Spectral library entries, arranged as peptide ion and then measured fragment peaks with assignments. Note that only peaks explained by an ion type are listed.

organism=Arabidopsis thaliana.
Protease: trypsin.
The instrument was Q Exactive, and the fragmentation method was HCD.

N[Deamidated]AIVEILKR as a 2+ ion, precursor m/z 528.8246
84.045 6 = imm E-H2O
84.081 10 = imm K-NH3
86.097 100 = imm L/I
88.039 6 = a1
102.055 5 = imm E
159.076 12 = a2
175.118 14 = y1
185.164 7 = IV-CO internal
187.070 14 = b2
199.180 2 = IL-CO internal
201.122 3 = VE-CO internal
213.158 5 = IV internal
227.174 1 = IL internal
229.117 3 = VE internal
272.156 4 = a3
300.154 23 = b3
303.212 5 = y2
329.714 1 = y5^2
342.200 2 = IVE internal
371.226 3 = a4
379.249 8 = y6^2
399.222 3 = b4
416.297 5 = y3
435.790 17 = y7^2
471.311 4 = y8^2
519.815 1 = precursor-H2O^2
520.313 1 = precursor-NH3^2
520.811 1 = precursor-NH3^2+i
658.421 41 = y5
740.459 1 = y6-NH3
757.489 54 = y6
870.572 9 = y7
Match probability: 0.99

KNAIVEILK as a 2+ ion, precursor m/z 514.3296
72.082 22 = imm V
84.045 8 = imm E-H2O
84.081 99 = imm K-NH3
86.097 86 = imm L/I
87.056 5 = imm N
101.108 11 = a1
102.055 11 = imm E
129.102 100 = y1-H2O
130.086 18 = y1-NH3
147.113 39 = y1
226.118 11 = b2-NH3
242.186 3 = y2-H2O
243.143 4 = b2
260.197 16 = y2
297.154 5 = b3-NH3
299.172 7 = NAI internal
342.203 5 = IVE internal
373.281 9 = y3
413.238 5 = AIVE internal
455.284 3 = IVEI internal
502.326 5 = y4
505.817 13 = precursor-NH3^2
601.392 13 = y5
638.347 4 = b6-NH3
655.377 12 = b6
714.477 7 = y6
751.438 4 = b7-NH3
768.461 13 = b7
785.512 16 = y7
881.547 4 = b8
882.528 3 = y8-NH3
899.556 28 = y8
Match probability: 0.99